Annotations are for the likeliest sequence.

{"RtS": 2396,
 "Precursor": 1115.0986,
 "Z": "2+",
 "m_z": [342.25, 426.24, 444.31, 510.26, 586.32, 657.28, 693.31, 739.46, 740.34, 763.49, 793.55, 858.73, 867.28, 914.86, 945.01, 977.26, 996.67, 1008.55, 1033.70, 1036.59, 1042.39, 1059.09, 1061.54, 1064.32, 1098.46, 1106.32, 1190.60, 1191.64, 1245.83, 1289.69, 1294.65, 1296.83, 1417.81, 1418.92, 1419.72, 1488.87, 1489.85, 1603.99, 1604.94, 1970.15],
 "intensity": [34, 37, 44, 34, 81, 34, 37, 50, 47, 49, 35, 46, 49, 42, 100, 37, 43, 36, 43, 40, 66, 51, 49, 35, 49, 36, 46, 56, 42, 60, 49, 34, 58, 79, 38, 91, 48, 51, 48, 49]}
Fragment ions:
586.32 → y5
1061.54 → y9
1190.60 → y10
1289.69 → y11
1417.81 → y13
1488.87 → y14
1603.99 → y15
1008.55 → y19^2
1106.32 → p-H2O^2
1489.85 → y14+i
1604.94 → y15+i
Hits: {"NVLDALDAGAVEFVTKPNVTR": "99%"}
Elemental formula: C98H161N27O32; Mass error: +1.1 ppm; Intensity explained: 31%; Bonds covered: 8 of 20; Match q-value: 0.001; Measured neutral mass: 2228.183 Da; Stretches of unproven order: N1-V2, L3-L6, G9-A10, F13-K16, P17-R21

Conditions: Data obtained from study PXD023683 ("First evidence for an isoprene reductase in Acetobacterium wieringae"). Pooled cell aggregates bead-beaten, 30 kDa filter washed, FASP with DTT/iodoacetamide and trypsin; nanoLC C18 30 min gradient, Orbitrap Fusion Lumos positive ESI data-dependent acquisition, label-free. Recorded for this sample: organism: enrichment culture (Acetobacterium wieringae and Comamonas sp.); material: cells; medium: H2/bicarbonate minimal medium; treatment: no isoprene; time: 10 days. Proteins were cut into peptides with trypsin. The spectra come from Orbitrap Fusion Lumos, and fragmentation was by HCD. Fragments were measured at unit resolution, so match them within 0.5 m/z.